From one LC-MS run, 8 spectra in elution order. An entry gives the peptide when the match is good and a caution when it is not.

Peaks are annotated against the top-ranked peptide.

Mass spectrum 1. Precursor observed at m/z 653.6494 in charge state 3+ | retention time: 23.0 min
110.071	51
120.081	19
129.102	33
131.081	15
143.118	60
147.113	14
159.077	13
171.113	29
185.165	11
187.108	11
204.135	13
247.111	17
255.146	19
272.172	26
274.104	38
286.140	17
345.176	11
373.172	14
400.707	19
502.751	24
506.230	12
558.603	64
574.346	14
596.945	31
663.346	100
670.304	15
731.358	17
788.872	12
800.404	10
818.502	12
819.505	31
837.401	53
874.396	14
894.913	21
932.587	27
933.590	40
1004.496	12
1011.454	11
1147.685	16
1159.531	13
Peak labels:
| m/z | ion |
|---|---|
| 110.071 | immonium H |
| 120.081 | immonium F |
| 129.102 | y1-H2O |
| 143.118 | a2 |
| 147.113 | y1 |
| 171.113 | b2 |
| 187.108 | y2-NH3 |
| 204.135 | y2 |
| 286.140 | b3 |
| 400.707 | y7++ |
| 502.751 | y9++ |
| 558.603 | y15+++ |
| 596.945 | y16+++ |
| 663.346 | y6 |
| 670.304 | int PDKDVD |
| 731.358 | y13++ |
| 788.872 | y14++ |
| 800.404 | y7 |
| 837.401 | y15++ |
| 894.913 | y16++ |
| 1004.496 | y9 |
| 1159.531 | b11 |
Rank 1: AVDPDKDVDGFHPTNFGK
Reliability: 0.99
Calculated mass: 1957.9170 Da | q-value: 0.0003 | Organism: Cellulophaga lytica | Cleavage: one end was not made by the enzyme | Residues whose order the peaks leave open: A1-V2, K6-D9, G10-F11, P13-F16

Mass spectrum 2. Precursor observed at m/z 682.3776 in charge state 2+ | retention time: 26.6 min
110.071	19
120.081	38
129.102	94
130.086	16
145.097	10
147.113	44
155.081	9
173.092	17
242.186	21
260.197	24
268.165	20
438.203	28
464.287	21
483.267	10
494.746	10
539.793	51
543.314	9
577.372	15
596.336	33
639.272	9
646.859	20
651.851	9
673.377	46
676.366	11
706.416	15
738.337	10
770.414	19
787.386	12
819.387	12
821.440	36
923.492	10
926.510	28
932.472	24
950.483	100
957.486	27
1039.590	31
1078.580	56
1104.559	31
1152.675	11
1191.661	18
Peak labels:
| m/z | ion |
|---|---|
| 120.081 | immonium F |
| 129.102 | y1-H2O |
| 130.086 | y1-NH3 |
| 145.097 | a2 |
| 147.113 | y1 |
| 155.081 | b2-H2O |
| 173.092 | b2 |
| 242.186 | y2-H2O |
| 260.197 | y2 |
| 268.165 | b3-H2O |
| 464.287 | y4 |
| 539.793 | y9++ |
| 543.314 | b5 |
| 577.372 | y5 |
| 596.336 | y10++ |
| 646.859 | y11++ |
| 673.377 | precursor-H2O++ |
| 706.416 | y6 |
| 787.386 | b7 |
| 821.440 | y7 |
| 932.472 | y8-H2O |
| 950.483 | y8 |
| 957.486 | b9 |
| 1078.580 | y9 |
| 1104.559 | b10 |
| 1191.661 | y10 |
Rank 1: ATLKEDEIGFIK
Reliability: 0.99
Calculated mass: 1362.7395 Da | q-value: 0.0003 | Organism: Cellulophaga lytica | Cleavage: one end was not made by the enzyme | Residues whose order the peaks leave open: none

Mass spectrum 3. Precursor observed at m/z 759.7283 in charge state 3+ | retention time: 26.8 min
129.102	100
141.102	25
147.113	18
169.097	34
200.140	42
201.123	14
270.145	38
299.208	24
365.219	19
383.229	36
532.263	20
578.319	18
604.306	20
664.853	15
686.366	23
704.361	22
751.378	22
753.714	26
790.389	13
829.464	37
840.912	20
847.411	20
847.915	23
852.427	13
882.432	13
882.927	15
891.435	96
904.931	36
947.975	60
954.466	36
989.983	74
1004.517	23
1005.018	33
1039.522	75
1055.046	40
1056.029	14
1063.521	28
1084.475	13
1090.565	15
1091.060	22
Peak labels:
| m/z | ion |
|---|---|
| 129.102 | y1-H2O |
| 141.102 | a2 |
| 147.113 | y1 |
| 169.097 | b2 |
| 270.145 | b3 |
| 365.219 | b4-H2O |
| 383.229 | b4 |
| 578.319 | y10++ |
| 686.366 | y6 |
| 704.361 | y12++ |
| 790.389 | y14++ |
| 840.912 | y15++ |
| 882.432 | y16-H2O++ |
| 882.927 | y16-NH3++ |
| 891.435 | y16++ |
| 947.975 | y17++ |
| 1004.517 | y18++ |
| 1005.018 | y18++ iso1 |
| 1055.046 | y19++ |
| 1090.565 | y20++ |
| 1091.060 | y20++ iso1 |
Rank 1: PATLITTGDHDDRVVPAHSFK
Reliability: 0.99
Calculated mass: 2276.1549 Da | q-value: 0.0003 | Organism: Cellulophaga lytica | Cleavage: one end was not made by the enzyme | Residues whose order the peaks leave open: G8-D9, H10-D11, D12-V15, P16-F20

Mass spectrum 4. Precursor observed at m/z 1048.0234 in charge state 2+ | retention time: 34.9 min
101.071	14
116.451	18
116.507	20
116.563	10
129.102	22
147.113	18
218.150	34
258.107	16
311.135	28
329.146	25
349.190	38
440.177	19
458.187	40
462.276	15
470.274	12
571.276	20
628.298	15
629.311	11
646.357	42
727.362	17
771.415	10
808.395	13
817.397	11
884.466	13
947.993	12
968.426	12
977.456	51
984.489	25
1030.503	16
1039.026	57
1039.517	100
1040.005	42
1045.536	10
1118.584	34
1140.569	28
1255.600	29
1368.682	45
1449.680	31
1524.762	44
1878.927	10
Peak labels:
| m/z | ion |
|---|---|
| 101.071 | immonium Q |
| 129.102 | y1-H2O |
| 147.113 | y1 |
| 218.150 | y2 |
| 258.107 | int QE |
| 311.135 | b3-H2O |
| 329.146 | b3 |
| 349.190 | y3 |
| 440.177 | b4-H2O |
| 458.187 | b4 |
| 462.276 | y4 |
| 571.276 | b5 |
| 628.298 | b6 |
| 646.357 | y6 |
| 727.362 | b7 |
| 947.993 | y18++ |
| 977.456 | b9 |
| 1039.026 | precursor-H2O++ |
| 1039.517 | precursor-NH3++ |
| 1118.584 | y11 |
| 1255.600 | y12 |
| 1368.682 | y13 |
| 1449.680 | b14 |
| 1524.762 | y15 |
Rank 1: EAQELGVLDGVTTNPSLMAK with a sodium ion in place of a proton (+21.982 Da); the site is not settled
Reliability: 0.90
Organism: Cellulophaga lytica

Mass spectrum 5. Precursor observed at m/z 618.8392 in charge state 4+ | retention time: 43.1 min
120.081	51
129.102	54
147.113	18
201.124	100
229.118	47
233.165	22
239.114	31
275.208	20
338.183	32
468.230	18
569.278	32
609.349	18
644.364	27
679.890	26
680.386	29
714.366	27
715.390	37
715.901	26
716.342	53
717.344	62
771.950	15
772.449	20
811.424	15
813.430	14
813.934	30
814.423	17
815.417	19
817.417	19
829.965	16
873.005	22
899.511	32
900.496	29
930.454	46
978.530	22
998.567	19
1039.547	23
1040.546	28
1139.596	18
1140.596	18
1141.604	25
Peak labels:
| m/z | ion |
|---|---|
| 120.081 | immonium F |
| 129.102 | y1-H2O |
| 147.113 | y1 |
| 233.165 | a2 |
| 275.208 | y2 |
| 644.364 | y12++ |
| 679.890 | y13++ |
| 680.386 | y13++ iso1 |
| 715.390 | y14++ |
| 771.950 | y15++ |
| 772.449 | y15++ iso1 |
| 813.934 | b16++ |
| 815.417 | b8 |
| 930.454 | b9 |
Rank 1: LFGSISN[-17.0265]IDLAAAIEKAGQSIDKK
Reliability: 0.35
Competing matches: another sequence or form 0.65

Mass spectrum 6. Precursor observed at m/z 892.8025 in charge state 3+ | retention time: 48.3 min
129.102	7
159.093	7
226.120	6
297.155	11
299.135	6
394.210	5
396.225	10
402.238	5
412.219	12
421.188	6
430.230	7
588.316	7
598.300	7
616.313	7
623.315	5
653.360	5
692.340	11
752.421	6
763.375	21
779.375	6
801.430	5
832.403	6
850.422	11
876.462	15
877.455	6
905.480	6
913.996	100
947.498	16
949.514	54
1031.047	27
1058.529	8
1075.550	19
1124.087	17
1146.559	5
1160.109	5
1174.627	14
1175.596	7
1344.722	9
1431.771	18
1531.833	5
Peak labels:
| m/z | ion |
|---|---|
| 129.102 | y1-H2O |
| 159.093 | immonium W |
| 226.120 | int APG |
| 297.155 | int APGA |
| 396.225 | int PGAAV |
| 402.238 | a5 |
| 412.219 | b5-H2O |
| 421.188 | int AWY |
| 430.230 | b5 |
| 588.316 | a6 |
| 598.300 | b6-H2O |
| 616.313 | b6 |
| 692.340 | y5 |
| 763.375 | y6 |
| 779.375 | b7 |
| 801.430 | y15++ |
| 832.403 | b8-H2O |
| 876.462 | y7 |
| 905.480 | y18-NH3++ |
| 913.996 | y18++ |
| 947.498 | y8 |
| 949.514 | y19++ |
| 1031.047 | y20++ |
| 1058.529 | y9-NH3 |
| 1075.550 | y9 |
| 1124.087 | y21++ |
| 1146.559 | b12 |
| 1174.627 | y10 |
| 1344.722 | y12 |
| 1431.771 | y13 |
Rank 1: LGTSAWYAPGAAVSGLVQAIAC[+71.0371]DQKK
Reliability: 0.90
Organism: Cellulophaga lytica

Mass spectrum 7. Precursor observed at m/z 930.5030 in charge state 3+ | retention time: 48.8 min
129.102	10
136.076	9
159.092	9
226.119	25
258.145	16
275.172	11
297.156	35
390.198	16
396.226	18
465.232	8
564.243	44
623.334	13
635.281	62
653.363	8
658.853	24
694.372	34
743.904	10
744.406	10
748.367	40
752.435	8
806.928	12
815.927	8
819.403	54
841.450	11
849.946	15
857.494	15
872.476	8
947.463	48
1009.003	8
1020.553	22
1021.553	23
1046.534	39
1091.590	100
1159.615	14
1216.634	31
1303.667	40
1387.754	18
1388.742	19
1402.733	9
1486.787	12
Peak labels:
| m/z | ion |
|---|---|
| 129.102 | y1-H2O |
| 136.076 | immonium Y |
| 159.092 | immonium W |
| 226.119 | int APG |
| 258.145 | y2-NH3 |
| 275.172 | y2 |
| 297.156 | int APGA |
| 390.198 | y3 |
| 396.226 | int PGAAV |
| 465.232 | y8-H2O++ |
| 564.243 | y4 |
| 623.334 | b12++ |
| 635.281 | y5 |
| 658.853 | b13++ |
| 694.372 | b14++ |
| 743.904 | b15++ |
| 744.406 | b15++ iso1 |
| 748.367 | y6 |
| 806.928 | b17-H2O++ |
| 815.927 | b17++ |
| 819.403 | y7 |
| 849.946 | y17++ |
| 857.494 | b8 |
| 872.476 | b18++ |
| 947.463 | y8 |
| 1020.553 | b9 |
| 1021.553 | b21++ |
| 1046.534 | y9 |
| 1091.590 | b10 |
| 1159.615 | y10 |
| 1216.634 | y11 |
| 1303.667 | y12 |
| 1402.733 | y13 |
Rank 1: KLLGTSAWYAPGAAVSGLVQAIAC[+71.0371]DQK
Reliability: 0.90
Organism: Cellulophaga lytica

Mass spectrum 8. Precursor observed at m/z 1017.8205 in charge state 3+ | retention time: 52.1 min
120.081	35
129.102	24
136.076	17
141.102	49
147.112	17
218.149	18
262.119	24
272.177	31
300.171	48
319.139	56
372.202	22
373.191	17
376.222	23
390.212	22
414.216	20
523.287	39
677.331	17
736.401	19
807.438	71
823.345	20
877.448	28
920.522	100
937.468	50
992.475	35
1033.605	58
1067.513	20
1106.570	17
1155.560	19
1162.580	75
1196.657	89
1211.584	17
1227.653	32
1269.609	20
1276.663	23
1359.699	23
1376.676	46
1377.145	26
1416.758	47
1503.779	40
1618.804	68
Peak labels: nothing assigned
Rank 1: unidentified

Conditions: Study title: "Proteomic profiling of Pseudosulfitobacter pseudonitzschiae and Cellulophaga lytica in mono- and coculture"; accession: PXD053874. The study's record names Cellulophaga lytica and Pseudosulfitobacter pseudonitzschiae. The sample: material: cells from agar colonies; medium: RMAR agar (1.2% agar). Protein digestion was performed with trypsin. Fragment spectra were generated by HCD and measured on Orbitrap Exploris 480.